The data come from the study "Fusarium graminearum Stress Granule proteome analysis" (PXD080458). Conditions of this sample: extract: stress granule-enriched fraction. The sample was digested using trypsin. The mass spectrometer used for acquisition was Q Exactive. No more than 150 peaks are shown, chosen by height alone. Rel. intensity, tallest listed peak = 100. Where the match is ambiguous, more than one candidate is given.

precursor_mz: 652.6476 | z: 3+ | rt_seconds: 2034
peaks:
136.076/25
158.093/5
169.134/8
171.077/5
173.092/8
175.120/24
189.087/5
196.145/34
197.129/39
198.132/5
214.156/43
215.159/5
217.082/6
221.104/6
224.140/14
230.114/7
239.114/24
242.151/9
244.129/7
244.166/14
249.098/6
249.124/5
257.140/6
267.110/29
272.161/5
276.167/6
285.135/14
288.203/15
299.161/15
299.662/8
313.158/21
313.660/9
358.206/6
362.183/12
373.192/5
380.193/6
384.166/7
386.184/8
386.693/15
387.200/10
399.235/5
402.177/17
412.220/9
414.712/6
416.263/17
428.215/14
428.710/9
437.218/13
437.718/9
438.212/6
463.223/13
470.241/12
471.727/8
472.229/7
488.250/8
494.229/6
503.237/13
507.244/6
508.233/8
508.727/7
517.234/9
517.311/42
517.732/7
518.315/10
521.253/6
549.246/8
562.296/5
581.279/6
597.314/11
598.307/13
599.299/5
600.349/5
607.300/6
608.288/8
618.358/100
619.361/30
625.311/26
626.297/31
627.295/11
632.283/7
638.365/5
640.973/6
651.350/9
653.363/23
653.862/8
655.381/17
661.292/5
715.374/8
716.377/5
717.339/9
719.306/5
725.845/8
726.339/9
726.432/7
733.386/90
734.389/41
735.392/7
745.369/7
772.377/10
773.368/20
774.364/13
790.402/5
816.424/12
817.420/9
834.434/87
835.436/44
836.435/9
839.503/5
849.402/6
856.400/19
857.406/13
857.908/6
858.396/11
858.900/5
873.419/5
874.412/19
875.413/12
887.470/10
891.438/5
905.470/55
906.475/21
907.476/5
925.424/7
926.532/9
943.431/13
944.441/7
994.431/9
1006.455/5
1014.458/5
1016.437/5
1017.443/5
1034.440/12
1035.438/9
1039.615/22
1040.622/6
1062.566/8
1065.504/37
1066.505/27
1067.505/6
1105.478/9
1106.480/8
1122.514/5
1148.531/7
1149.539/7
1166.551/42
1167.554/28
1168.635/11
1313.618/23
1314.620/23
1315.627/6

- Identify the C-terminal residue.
  It is arginine (R).

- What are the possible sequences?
  #1 QIYTHFTC(+57.02)ATDTTQIR: 99%

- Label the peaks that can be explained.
  618.358: y(5)
733.386: y(6)
834.434: y(7)
905.470: y(8)
214.156: a(2)
1166.551: y(10)
517.311: y(4)
734.389: y(6) 13C
1065.504: y(9)
626.297: b(5)-NH3
619.361: y(5) 13C
1167.554: y(10) 13C
1066.505: y(9) 13C
625.311: b(5)-H2O
136.076: immonium Y
175.120: y(1)
239.114: internal TH
1313.618: y(11)
1314.620: y(11) 13C
906.475: y(8) 13C
313.158: b(5)-H2O^2
773.368: b(6)-NH3
874.412: b(7)-NH3
416.263: y(3)
402.177: internal YTH
288.203: y(2)
386.693: b(6)-H2O^2
224.140: b(2)-H2O
285.135: internal HF
437.218: b(7)-H2O^2
875.413: b(7)-NH3 13C
1034.440: b(8)-NH3
816.424: y(7)-H2O
627.295: b(5)-NH3 13C
518.315: y(4) 13C
772.377: b(6)-H2O
387.200: b(3)-H2O
1035.438: b(8)-NH3 13C
517.234: b(8)-H2O^2
242.151: b(2)
817.420: y(7)-H2O 13C
437.718: b(7)-H2O^2 13C
313.660: b(5)-H2O^2 13C
1105.478: b(9)-NH3
725.845: y(12)^2
715.374: y(6)-H2O
173.092: internal AT
1106.480: b(9)-NH3 13C
488.250: b(4)-H2O
549.246: internal YTHF
386.184: internal THF
517.732: b(8)-H2O^2 13C
735.392: y(6) 13C2
1148.531: y(10)-H2O
384.166: internal YTH-H2O
1149.539: y(10)-H2O 13C
230.114: internal TQ
217.082: internal TD
221.104: internal TH-H2O
257.140: internal HF-CO
1067.505: y(9) 13C2
1315.627: y(11) 13C2
1122.514: b(9)
716.377: y(6)-H2O 13C
891.438: b(7)
907.476: y(8) 13C2
249.124: internal FT
215.159: a(2) 13C
399.235: y(3)-NH3
158.093: y(1)-NH3
600.349: y(5)-H2O
189.087: internal TD-CO
Another precursor seems to contribute: HELSIAPSLNPK, charge 2, m/z 653.36; its peaks: y(2) 244.166, b(2) 267.110, b(3) 380.193, b(6) 651.350, y(6) 655.381, b(8) 835.436, y(8) 839.503, y(9) 926.532, y(10) 1039.615, b(10) 1062.566